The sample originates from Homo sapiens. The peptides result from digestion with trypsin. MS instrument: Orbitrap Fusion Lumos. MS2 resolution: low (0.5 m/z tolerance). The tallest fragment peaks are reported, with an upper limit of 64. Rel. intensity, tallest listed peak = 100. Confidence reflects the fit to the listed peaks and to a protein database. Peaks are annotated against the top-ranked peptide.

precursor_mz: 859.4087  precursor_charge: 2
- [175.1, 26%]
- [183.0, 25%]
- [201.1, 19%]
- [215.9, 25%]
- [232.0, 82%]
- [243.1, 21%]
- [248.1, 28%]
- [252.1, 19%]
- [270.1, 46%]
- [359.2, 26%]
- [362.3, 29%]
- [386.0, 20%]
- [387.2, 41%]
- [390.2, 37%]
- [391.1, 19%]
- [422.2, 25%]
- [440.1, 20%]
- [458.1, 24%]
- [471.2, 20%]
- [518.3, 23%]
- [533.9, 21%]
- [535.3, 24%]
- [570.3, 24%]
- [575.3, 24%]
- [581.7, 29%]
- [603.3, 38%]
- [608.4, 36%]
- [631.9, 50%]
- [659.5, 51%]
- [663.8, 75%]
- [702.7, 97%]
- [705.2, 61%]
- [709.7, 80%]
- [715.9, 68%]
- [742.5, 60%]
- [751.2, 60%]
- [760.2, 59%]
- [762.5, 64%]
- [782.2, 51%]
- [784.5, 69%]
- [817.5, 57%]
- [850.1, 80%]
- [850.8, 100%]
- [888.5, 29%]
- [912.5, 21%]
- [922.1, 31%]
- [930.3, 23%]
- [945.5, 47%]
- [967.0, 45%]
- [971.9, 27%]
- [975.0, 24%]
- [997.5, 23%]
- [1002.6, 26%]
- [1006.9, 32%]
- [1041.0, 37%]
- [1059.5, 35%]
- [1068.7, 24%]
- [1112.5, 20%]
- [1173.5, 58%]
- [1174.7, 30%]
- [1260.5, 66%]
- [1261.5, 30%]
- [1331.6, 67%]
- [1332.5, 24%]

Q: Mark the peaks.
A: 390.2 [y4], 518.3 [y6], 575.3 [y7], 760.2 [y10], 817.5 [y11], 888.5 [y12], 945.5 [y13], 1002.6 [y14], 1059.5 [y15], 1173.5 [y16], 1260.5 [y17], 1331.6 [y18], 715.9 [y19 2+], 201.1 [b2], 387.2 [b4], 458.1 [b5], 659.5 [b7], 183.0 [b2-H2O], 270.1 [b3-H2O], 440.1 [b5-H2O], 997.5 [b13-H2O], 359.2 [a4], 850.8 [precursor-H2O 2+], 1174.7 [y16 13C], 1261.5 [y17 13C], 1332.5 [y18 13C]

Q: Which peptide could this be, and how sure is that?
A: LSSVASNGGGAGGAGGGAAGDK
ID confidence: confident
Close rivals: -

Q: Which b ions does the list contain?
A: b2, b4, b5 and b7.

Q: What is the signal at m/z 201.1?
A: It is b2 at m/z 201.1: the first 2 residues (LS), charge 1+.